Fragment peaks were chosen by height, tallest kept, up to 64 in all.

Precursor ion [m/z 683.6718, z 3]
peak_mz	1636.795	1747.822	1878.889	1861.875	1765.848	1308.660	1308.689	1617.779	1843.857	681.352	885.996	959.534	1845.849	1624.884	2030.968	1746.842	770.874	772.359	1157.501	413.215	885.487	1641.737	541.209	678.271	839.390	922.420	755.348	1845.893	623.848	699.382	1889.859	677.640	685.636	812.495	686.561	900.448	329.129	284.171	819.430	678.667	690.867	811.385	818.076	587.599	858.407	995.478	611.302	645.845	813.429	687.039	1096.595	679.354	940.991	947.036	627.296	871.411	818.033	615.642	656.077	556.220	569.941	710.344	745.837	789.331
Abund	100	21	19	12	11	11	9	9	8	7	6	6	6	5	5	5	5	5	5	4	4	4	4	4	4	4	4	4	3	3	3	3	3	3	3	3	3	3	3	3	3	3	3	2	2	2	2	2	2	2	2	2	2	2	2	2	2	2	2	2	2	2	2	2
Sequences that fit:
  AVNQPC[+57.0215]APDHFIQTVSHK, fairly confident, 90%
Mods: carbamidomethylation on C6; Elemental formula: C89H137N27O27S; Calculated monoisotopic mass: 2047.9898 Da; Precursor mass error: +1.8 ppm; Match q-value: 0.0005; Protein: von Willebrand factor A domain-containing protein 8 (Vwa8, Q8CC88); Location: 410-427; Protein's organism: Mus musculus; Observed mass: 2047.994 Da
Peak assignments: 284.171 = y2; 329.129 = PC[+57.0215]A internal; 413.215 = b4; 541.209 = PC[+57.0215]APD internal; 645.845 = y11-H2O(2+); 678.271 = PC[+57.0215]APDH internal; 681.352 = y12-H2O(2+); 699.382 = y6; 959.534 = y8; 1096.595 = y9; 1308.660 = y11; 1636.795 = y14; 1746.842 = y15-H2O; 1747.822 = b16-H2O; 1765.848 = b16; 1861.875 = y16-NH3; 1878.889 = y16

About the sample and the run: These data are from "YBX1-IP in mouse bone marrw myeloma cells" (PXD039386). Material from Mus musculus was analysed. Proteins interacting with YBX1 were immunoprecipitated from total lysate of mouse bone marrow myeloma cells using a YBX1 antibody and identified by mass spectrometry. Proteolysis was carried out with trypsin. The fragmentation method was CID, and the measurements were made on Q Exactive HF.